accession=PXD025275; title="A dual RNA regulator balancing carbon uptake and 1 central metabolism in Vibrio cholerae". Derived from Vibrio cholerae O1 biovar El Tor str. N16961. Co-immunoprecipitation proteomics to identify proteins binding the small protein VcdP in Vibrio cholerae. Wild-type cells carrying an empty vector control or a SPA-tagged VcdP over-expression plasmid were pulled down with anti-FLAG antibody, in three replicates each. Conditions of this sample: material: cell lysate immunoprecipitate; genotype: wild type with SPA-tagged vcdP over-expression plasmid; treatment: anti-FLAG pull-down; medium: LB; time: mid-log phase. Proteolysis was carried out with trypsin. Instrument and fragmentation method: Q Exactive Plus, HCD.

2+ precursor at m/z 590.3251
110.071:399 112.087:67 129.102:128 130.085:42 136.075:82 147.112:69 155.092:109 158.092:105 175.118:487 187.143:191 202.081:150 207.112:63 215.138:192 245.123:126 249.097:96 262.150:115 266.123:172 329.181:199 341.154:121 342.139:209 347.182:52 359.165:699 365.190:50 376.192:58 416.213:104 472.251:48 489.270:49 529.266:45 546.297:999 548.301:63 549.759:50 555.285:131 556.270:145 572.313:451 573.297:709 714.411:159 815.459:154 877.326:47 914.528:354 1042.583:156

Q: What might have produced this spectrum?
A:
1. HQVTPVLTER (almost certain)

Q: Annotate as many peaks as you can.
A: 110.071 [imm(H)], 112.087 [imm(R-NH3)], 158.092 [y1-NH3], 175.118 [y1], 249.097 [b2-NH3], 266.123 [b2], 329.181 [int(QVT)], 347.182 [b3-H2O], 365.190 [b3], 714.411 [y6], 815.459 [y7], 914.528 [y8], 1042.583 [y9]